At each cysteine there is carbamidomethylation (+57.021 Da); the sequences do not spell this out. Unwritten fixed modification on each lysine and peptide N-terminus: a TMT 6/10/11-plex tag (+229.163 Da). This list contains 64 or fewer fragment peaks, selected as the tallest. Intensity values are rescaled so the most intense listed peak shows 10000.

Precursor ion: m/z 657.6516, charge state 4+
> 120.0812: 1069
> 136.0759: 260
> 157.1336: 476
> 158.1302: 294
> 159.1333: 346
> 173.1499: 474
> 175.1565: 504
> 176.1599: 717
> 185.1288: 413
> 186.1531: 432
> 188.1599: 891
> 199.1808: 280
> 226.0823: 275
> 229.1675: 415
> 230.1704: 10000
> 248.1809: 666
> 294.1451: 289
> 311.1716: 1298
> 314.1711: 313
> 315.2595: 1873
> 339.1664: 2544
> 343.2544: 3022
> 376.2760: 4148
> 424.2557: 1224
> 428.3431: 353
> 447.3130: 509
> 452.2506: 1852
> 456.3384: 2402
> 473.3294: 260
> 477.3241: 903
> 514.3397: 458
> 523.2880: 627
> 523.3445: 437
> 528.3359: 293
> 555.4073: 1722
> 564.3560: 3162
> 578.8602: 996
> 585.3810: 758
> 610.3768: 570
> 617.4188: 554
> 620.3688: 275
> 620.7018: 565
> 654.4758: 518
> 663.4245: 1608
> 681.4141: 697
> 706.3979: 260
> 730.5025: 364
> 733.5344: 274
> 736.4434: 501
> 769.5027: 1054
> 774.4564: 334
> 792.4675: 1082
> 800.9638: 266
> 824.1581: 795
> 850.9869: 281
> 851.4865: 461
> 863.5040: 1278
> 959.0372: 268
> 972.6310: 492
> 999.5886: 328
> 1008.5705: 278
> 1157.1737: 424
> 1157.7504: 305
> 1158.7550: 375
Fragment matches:
376.28 y1 +K
733.53 y2 +K
514.34 y4++ +FF
578.86 y5++ +E
620.37 y9+++
343.25 b1 +L
456.34 b2 +L
555.41 b3 +V
654.48 b4 +V
769.50 b5 +D
736.44 b9++
800.96 b10++ +E
315.26 a1
428.34 a2
314.17 internal-VVD
120.08 imm(F)
230.17 intact tag
620.70 y9+++ isotope
Match: LLVVDKETDEFFKK
Confidence: confident, 99%
Explained intensity: 49%
Bond coverage: 9 of 13
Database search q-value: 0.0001
Measured neutral mass: 2626.577 Da
Order taken from the database: K6-D9

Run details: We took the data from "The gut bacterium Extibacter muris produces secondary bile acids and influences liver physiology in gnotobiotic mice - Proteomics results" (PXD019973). The sample was taken from Mus musculus. Liver lysed in urea/CHAPS buffer, desalted, TMT-10-plex labelled; nano-UPLC (C18, 150 min gradient) on Q Exactive HF; search against mouse UniProt in ProteomeDiscoverer 2.2. Experimental condition: material: liver. Proteolysis: trypsin. Source instrument: Q Exactive HF.